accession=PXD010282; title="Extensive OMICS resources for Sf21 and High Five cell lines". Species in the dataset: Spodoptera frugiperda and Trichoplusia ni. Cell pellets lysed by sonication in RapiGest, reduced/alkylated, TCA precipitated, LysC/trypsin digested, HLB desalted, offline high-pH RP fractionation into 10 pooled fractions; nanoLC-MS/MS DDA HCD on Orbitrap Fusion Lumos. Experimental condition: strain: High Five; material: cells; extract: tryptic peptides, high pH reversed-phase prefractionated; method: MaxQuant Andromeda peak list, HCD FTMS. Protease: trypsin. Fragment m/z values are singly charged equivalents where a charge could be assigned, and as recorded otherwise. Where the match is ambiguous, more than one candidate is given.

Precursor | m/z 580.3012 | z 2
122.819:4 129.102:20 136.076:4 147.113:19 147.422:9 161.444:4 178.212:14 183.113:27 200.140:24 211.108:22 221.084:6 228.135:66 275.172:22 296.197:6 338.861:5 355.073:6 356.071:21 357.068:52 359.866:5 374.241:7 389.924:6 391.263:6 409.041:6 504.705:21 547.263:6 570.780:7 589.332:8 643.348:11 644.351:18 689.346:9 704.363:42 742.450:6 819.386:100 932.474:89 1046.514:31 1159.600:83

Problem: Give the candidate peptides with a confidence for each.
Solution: LNLN(deam)DNTVGAK (prob. 99%)

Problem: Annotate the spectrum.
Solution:
y(8): 819.386
y(9): 932.474
p: 1159.600
b(2): 228.135
y(7): 704.363
y(10): 1046.514
a(2): 200.140
y(3): 275.172
b(2)-NH3: 211.108
y(1)-H2O: 129.102
y(1): 147.113
y(6): 589.332
y(4): 374.241

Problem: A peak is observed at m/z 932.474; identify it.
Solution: m/z 932.474 is identified as y(9), representing the last 9 residues (LNDNTVGAK), charge 1+.

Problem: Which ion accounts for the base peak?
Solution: m/z 819.386 is y(8): the last 8 residues (NDNTVGAK), charge 1+.

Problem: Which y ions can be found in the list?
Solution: y1, y3, y4, y6, y7, y8, y9 and y10.